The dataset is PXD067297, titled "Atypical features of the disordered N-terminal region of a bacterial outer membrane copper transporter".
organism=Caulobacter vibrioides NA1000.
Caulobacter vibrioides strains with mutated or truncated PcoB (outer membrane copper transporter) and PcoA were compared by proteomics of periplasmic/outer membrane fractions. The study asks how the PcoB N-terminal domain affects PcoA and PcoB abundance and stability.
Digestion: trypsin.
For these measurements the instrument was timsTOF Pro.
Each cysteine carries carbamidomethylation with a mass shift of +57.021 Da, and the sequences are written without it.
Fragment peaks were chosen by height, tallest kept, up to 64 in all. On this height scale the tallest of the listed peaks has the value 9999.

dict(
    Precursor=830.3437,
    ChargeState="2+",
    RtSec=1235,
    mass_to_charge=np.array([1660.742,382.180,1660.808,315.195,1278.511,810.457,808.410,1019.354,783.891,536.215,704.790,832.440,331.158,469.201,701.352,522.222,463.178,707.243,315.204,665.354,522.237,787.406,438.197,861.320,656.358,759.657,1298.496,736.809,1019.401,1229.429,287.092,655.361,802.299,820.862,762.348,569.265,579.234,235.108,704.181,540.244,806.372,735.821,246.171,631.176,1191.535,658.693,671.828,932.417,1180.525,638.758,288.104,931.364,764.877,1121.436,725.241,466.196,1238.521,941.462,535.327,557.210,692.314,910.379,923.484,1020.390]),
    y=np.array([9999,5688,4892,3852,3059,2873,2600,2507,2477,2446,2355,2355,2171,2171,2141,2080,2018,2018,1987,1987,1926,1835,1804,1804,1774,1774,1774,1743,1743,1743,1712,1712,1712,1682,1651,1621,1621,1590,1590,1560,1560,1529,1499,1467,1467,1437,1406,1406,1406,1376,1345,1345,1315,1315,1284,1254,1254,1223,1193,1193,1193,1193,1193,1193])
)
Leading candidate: AYFSATSAHTCTGDGN - leaning, 65% / other - doubtful, 35%
Neutral mass: 1658.673 Da
Assignments: 235.11 -> b2 | 382.18 -> b3 | 463.18 -> y5 | 469.20 -> b4 | 522.24 -> b5-18 | 540.24 -> b5 | 707.24 -> y7-17 | 861.32 -> y8 | 1019.40 -> y10 | 1278.51 -> y13